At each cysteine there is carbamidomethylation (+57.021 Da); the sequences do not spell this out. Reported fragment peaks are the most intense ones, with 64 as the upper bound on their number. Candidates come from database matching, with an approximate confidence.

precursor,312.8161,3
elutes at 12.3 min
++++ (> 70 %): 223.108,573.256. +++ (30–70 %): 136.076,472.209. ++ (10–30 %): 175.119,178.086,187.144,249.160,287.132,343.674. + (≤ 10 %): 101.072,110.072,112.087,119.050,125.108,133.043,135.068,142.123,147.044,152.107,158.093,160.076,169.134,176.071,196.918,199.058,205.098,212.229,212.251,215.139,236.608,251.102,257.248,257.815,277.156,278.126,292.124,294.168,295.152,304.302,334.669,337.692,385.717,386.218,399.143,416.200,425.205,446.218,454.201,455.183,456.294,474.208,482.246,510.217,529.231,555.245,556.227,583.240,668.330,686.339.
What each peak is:
- 175.119: y1
- 472.209: y3
- 236.608: y3 2+
- 573.256: y4
- 287.132: y4 2+
- 686.339: y5
- 343.674: y5 2+
- 425.205: y6 2+
- 251.102: b2
- 158.093: y1-NH3
- 294.168: y2-H2O
- 295.152: y2-NH3
- 454.201: y3-H2O
- 455.183: y3-NH3
- 555.245: y4-H2O
- 556.227: y4-NH3
- 278.126: y4-H2O 2+
- 668.330: y5-H2O
- 334.669: y5-H2O 2+
- 416.200: y6-H2O 2+
- 223.108: a2
- 187.144: internal-LT-CO
- 215.139: internal-LT
- 249.160: internal-YL-CO
- 277.156: internal-YL
- 399.143: internal-TCH
- 110.072: immonium H
- 112.087: immonium R-NH3
- 133.043: immonium C(cam)
- 136.076: immonium Y
Interpretation: SYLTCHR - 0.99
Modifications: only the fixed ones | Chemical formula: C39H61N13O12S | Theoretical neutral mass: 935.4283 Da | Error: -2.0 ppm | Explained intensity: 81% | Measured neutral mass: 935.426 Da | Residues the ladder does not order: C5-H6

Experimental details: Species sampled: Homo sapiens. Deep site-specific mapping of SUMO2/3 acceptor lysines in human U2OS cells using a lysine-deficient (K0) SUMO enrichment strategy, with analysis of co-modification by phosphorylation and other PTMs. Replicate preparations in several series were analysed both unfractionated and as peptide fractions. Recorded for this sample: strain: U2OS; material: cells; method: Q Exactive HF; fraction: F2. Proteolytic enzyme: trypsin. The technique used to fragment the peptides was HCD.